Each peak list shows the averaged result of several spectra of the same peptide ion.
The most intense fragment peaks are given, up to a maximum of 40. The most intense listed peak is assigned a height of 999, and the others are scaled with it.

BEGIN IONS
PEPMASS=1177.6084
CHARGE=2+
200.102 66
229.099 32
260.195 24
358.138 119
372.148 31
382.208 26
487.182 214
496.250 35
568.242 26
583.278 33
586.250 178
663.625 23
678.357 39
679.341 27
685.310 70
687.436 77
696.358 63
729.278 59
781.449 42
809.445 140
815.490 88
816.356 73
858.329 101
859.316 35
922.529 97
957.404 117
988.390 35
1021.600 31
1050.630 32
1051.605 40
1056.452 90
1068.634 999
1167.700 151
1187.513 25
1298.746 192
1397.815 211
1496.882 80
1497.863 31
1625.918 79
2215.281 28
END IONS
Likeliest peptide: AQGDPMEEVVMVPGVQNSLLLK 0.99
Cleavages seen: 11 of 21; Order not shown by the fragments: A1-Q2, G3-D4, P5-E7, P13-V15, N17-L20, L21-K22
Assignments: {"260.195": "y2", "687.436": "y6", "815.490": "y7", "1068.634": "y10", "1167.700": "y11", "1298.746": "y12", "1397.815": "y13", "1496.882": "y14", "1625.918": "y15", "200.102": "b2", "372.148": "b4", "729.278": "b7", "858.329": "b8", "957.404": "b9", "1056.452": "b10", "1187.513": "b11", "1050.630": "y10-18", "1051.605": "y10-17", "229.099": "int PM", "358.138": "int PME", "382.208": "int PGVQ", "487.182": "int PMEE", "496.250": "int PGVQN", "583.278": "int PGVQNS", "586.250": "int PMEEV", "685.310": "int PMEEVV", "1497.863": "y14 iso1"}

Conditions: Biological source: Mus musculus. Frag. method: HCD.